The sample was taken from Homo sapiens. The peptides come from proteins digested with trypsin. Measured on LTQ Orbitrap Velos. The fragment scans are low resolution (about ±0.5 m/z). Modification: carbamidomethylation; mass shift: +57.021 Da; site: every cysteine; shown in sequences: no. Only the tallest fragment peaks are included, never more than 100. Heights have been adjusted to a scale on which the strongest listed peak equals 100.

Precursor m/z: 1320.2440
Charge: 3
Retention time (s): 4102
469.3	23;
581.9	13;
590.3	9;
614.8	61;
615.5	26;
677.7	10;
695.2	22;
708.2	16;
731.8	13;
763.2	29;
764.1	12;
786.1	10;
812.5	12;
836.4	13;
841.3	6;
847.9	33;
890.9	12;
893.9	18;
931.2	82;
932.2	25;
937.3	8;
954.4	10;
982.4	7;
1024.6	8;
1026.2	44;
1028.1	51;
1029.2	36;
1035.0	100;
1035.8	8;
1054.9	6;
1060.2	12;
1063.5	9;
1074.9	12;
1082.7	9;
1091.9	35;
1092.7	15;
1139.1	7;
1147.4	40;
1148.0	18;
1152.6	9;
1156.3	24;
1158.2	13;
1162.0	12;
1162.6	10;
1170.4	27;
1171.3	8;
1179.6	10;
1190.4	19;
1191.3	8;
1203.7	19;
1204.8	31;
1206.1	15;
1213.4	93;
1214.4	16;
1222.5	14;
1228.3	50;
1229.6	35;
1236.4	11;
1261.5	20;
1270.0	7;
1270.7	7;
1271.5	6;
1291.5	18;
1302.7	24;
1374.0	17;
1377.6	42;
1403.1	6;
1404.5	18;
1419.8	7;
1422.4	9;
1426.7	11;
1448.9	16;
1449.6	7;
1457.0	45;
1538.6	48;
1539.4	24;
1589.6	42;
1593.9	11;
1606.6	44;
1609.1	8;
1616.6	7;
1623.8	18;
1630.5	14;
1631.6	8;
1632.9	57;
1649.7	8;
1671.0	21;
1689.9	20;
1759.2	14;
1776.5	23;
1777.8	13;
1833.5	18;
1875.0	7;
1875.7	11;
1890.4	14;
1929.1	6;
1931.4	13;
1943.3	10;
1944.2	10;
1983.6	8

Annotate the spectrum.
| m/z | ion |
|---|---|
| 590.3 | y5 |
| 931.2 | y8 +PED |
| 1228.3 | y11 +PAE |
| 614.8 | y11²⁺ |
| 1035.0 | y20²⁺ |
| 1063.5 | y21²⁺ +G |
| 1091.9 | y22²⁺ +G |
| 1156.3 | y23²⁺ +Q |
| 1213.4 | y24²⁺ +N |
| 1270.0 | y25²⁺ +N |
| 1457.0 | y28²⁺ +CVD |
| 1538.6 | y29²⁺ +Y |
| 1589.6 | y30²⁺ +T |
| 1632.9 | y31²⁺ +S |
| 469.3 | b4 |
| 695.2 | b6 +IL |
| 1623.8 | y31-H2O²⁺ |
| 1026.2 | y29³⁺ or y20-H2O²⁺ |
| 1060.2 | y9 or y30³⁺ |
| 932.2 | y8 isotope |

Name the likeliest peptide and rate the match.
[-17.0265]-QLEDILSTYCVDNNQGGPGEDGAQGEPAEPEDAEKSR [high, 99%]